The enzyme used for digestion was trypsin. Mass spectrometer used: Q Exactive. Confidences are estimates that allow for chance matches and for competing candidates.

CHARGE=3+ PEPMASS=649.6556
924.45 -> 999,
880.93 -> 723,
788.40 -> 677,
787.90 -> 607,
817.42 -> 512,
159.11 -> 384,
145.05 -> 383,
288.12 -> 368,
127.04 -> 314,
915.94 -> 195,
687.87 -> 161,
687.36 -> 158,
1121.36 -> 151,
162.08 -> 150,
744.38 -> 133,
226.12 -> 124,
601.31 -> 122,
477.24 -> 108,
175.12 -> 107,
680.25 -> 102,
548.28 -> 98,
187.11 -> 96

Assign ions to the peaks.
mz,ion
159.11,a2
175.12,y1
187.11,b2
226.12,b3-H2O
477.24,y5
548.28,y6
601.31,y12^2+
687.36,y14^2+
744.38,y15^2+
787.90,y16^2+
788.40,y16^2+ isotope
817.42,y9
880.93,y18^2+
915.94,y19-NH3^2+
924.45,y19^2+

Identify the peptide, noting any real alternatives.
{"VSGESNTALRDPATAGSSAR": 0.99}

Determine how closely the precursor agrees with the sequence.
The calculated m/z comes out at 649.6557, for an error of -0.2 ppm.

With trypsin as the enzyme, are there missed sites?
1 skipped, after R10.

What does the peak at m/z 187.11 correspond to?
m/z 187.11, ion b2, the first 2 residues (VS), charge 1+.